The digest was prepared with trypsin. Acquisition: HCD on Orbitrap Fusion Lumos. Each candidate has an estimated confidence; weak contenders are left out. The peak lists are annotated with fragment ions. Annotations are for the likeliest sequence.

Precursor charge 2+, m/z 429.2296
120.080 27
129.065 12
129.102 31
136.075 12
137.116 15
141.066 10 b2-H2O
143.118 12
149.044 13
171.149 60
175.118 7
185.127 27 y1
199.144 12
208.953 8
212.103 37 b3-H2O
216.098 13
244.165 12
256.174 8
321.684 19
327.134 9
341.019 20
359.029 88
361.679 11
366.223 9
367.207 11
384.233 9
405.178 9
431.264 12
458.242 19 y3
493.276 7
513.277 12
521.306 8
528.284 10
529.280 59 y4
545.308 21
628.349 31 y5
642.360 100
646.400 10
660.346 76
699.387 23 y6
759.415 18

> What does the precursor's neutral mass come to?
856.445 Da, which is the difference m/z − 1.00728 multiplied by 2.

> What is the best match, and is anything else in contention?
GTAVAIC(+57.02)R(+10.01) - 99%

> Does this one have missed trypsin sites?
Missed cleavages: none.

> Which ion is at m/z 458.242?
The ion y3 accounts for m/z 458.242: the last 3 residues (ICR), charge 1+.

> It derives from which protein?
Sarcoplasmic/endoplasmic reticulum calcium ATPase 2 (ATP2A2, P16615), residues 629 to 636 (other genes whose proteins hold it: 1).

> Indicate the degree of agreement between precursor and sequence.
Compared with the calculated m/z (429.2305), the error amounts to -2.1 ppm.